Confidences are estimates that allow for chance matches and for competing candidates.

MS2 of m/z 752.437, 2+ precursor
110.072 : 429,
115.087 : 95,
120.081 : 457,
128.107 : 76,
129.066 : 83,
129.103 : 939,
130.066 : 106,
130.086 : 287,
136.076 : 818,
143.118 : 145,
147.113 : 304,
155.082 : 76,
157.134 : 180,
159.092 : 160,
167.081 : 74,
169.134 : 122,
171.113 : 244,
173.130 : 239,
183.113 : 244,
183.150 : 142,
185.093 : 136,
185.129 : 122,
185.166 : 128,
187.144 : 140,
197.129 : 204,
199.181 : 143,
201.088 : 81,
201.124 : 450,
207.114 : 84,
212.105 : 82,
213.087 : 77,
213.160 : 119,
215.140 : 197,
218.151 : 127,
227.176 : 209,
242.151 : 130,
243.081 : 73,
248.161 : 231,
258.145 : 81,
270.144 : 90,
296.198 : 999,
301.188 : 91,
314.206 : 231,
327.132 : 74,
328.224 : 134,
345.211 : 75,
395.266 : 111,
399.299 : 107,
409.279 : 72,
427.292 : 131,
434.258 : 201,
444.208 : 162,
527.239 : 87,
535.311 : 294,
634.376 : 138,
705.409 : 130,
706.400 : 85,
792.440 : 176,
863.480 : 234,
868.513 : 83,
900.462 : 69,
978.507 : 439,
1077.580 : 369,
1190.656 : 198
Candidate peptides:
1. VTILVDASAVTSVTK | 0.99
Molecular formula: C66H118N16O23
Calculated mass: 1502.8556 Da
Explained intensity: 63%
Backbone bonds with an ion: 12 of 14
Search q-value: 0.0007
Source protein: Uncharacterized protein (NITMOv2_4221, A0A0K2GI29)
Protein's organism: Nitrospira moscoviensis
Neutral mass: 1502.859 Da
Residues the ladder does not order: V1-T2, S12-V13
Explained peaks:
129.103 → y1-H2O
130.086 → y1-NH3
143.118 → internal AV-CO
147.113 → y1
171.113 → internal AV
173.130 → a2
183.113 → b2-H2O
185.166 → internal LV-CO
187.144 → internal TI-CO
197.129 → internal TI-H2O
199.181 → internal IL-CO
201.124 → b2
213.160 → internal LV
215.140 → internal TI
227.176 → internal IL
248.161 → y2
258.145 → internal SAV
296.198 → b3-H2O
314.206 → b3
328.224 → internal TIL
409.279 → b4-H2O
427.292 → b4
434.258 → y4
535.311 → y5
634.376 → y6
705.409 → y7
792.440 → y8
863.480 → y9
978.507 → y10
1077.580 → y11
1190.656 → y12

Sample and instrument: Source species: Nitrospira moscoviensis. Sample conditions: strain: M-1; genome: NZ_CP011801.1; material: cells; medium: NOB mineral salts medium with nitrite; setting: membrane bioreactor, steady state; extract: membrane protein fraction (DDM solubilised). The peptides come from proteins digested with trypsin. These spectra were measured on Q Exactive.